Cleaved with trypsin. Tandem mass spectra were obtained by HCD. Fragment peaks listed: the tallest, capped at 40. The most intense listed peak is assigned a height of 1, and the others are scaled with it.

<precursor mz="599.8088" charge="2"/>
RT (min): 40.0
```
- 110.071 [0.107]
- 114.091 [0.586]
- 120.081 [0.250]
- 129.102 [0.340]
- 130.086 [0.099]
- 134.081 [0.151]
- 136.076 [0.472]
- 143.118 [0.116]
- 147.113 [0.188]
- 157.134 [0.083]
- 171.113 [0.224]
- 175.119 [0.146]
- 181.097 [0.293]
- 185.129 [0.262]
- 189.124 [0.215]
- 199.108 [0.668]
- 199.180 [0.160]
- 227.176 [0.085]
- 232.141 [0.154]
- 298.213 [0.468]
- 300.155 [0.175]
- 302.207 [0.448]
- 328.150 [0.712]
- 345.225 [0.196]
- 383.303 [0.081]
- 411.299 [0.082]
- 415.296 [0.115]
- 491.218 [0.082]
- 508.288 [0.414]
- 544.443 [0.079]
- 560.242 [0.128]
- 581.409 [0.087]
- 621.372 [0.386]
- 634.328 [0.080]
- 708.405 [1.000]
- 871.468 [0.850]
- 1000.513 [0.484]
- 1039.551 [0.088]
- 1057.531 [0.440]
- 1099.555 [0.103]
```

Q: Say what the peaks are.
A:
m/z 175.119: y1
m/z 232.141: y2
m/z 345.225: y3
m/z 508.288: y4
m/z 621.372: y5
m/z 708.405: y6
m/z 871.468: y7
m/z 1000.513: y8
m/z 1057.531: y9
m/z 199.108: b2
m/z 328.150: b3
m/z 491.218: b4
m/z 181.097: b2-H2O
m/z 560.242: b5-H2O
m/z 114.091: a1
m/z 171.113: a2
m/z 300.155: a3
m/z 136.076: Imm-Y

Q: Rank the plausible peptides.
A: [Acetyl]-VGEYSLYIGR
Conf.: 99%

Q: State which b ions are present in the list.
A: b2, b3 and b4.

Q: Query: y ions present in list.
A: y1, y2, y3, y4, y5, y6, y7, y8 and y9.

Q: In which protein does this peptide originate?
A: Serum amyloid P-component (APCS, P02743), residues 87 to 96.